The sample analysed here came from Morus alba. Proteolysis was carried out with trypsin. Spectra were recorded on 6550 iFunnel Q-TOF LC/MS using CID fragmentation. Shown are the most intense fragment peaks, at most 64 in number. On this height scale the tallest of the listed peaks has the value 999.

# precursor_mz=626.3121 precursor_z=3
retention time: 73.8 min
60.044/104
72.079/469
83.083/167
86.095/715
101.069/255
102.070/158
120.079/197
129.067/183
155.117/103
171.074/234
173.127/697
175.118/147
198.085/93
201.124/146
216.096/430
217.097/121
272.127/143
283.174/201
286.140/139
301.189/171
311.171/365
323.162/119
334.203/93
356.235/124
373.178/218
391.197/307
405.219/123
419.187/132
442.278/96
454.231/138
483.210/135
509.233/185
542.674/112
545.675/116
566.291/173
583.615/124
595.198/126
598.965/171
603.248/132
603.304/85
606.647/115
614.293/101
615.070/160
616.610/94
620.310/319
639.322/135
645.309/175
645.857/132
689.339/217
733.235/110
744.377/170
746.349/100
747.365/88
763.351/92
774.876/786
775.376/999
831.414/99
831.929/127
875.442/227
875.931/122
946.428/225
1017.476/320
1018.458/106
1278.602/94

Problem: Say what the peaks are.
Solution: 175.118: y1 +R | 645.309: y5 | 323.162: y5 2+ | 744.377: y6 +V | 946.428: y8 +SD | 1017.476: y9 +A | 509.233: y9 2+ | 639.322: y11 2+ +FI | 774.876: y14 2+ +GDV | 831.414: y15 2+ +I | 129.067: b2 +GA | 216.096: b3 +S | 747.365: b8 | 198.085: b3-H2O | 311.171: b4-H2O | 483.210: b6-H2O | 101.069: a2 | 620.310: precursor-H2O 3+ | 173.127: SI-CO internal | 201.124: SI internal | 286.140: IGD internal | 60.044: immonium S | 72.079: immonium V | 86.095: immonium L/I | 120.079: immonium F | 217.097: b3 iso1 | 775.376: y14 2+ iso1

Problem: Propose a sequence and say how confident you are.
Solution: GASIGDVFIASDVAFHDR, 99%

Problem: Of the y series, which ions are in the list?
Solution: y1, y5, y6, y8, y9, y11, y14 and y15.